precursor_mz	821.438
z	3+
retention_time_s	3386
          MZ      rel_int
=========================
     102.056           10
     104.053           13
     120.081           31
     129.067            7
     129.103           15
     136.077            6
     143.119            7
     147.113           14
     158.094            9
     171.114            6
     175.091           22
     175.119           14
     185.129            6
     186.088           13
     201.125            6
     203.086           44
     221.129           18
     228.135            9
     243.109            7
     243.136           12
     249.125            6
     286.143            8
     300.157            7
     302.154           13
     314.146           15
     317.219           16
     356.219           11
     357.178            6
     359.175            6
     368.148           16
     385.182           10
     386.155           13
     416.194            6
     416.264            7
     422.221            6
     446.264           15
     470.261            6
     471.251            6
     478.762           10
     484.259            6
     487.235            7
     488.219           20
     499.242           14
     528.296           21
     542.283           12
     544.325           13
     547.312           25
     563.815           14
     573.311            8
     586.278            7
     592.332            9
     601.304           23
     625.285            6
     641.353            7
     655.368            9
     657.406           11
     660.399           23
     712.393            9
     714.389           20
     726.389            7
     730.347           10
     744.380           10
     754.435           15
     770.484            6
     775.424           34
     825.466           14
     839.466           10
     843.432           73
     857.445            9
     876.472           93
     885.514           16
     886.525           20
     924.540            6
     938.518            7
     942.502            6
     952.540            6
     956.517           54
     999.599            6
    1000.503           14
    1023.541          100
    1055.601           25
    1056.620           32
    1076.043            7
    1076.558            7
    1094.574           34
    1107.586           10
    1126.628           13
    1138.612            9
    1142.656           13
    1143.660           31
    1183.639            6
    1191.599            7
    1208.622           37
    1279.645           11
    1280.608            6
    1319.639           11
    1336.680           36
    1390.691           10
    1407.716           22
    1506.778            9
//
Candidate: MAVGEILEIVAGANAFTDLTEGLK [confident, 99%]
Modifications: none
Intensity explained: 64%
Bonds covered: 21 of 23
Protein: UPF0033 domain-containing protein (MMP1634, Q6LWS2)
Location: 109-132
Assigned peaks:
  1023.541 y9
  876.472 y8
  843.432 b8
  956.517 b9
  203.086 b2
  1208.622 y11
  1336.680 y13
  775.424 y7
  1094.574 y10
  120.081 Imm-F
  547.312 y5
  601.304 b6
  660.399 y6
  175.091 a2
  1407.716 y14
  714.389 b7
  488.219 b5
  221.129 int. FT-CO
  317.219 y3
  129.103 y1-H2O
  314.146 int. AGAN
  446.264 y4
  147.113 y1
  186.088 int. AN
  302.154 b3
  104.053 Imm-M
  1126.628 b11
  243.136 int. EI
  356.219 int. EIL
  1279.645 y12
  102.056 Imm-E
  1390.691 y14-NH3
  158.094 int. AN-CO
  228.135 int. AVG
  1506.778 y15
  573.311 a6
  286.143 int. VGE
  300.157 int. GEI
  1191.599 y11-NH3
  143.119 int. AV-CO
  1076.558 y10-H2O
  129.067 int. AG
  243.109 int. GAN
  1183.639 b12
  357.178 int. AVGE
  249.125 int. FT
  171.114 int. AV
  359.175 b4

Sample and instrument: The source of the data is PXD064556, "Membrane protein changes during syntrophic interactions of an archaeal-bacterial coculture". The study's record names Nitratidesulfovibrio vulgaris str. Hildenborough and Methanococcus maripaludis S2. Sample details: material: whole cells; medium: CCMA medium, anaerobic, 37 °C; time: stationary phase. Protein digestion was performed with trypsin. For these measurements the instrument was Orbitrap Exploris 480 and fragmentation was done by HCD.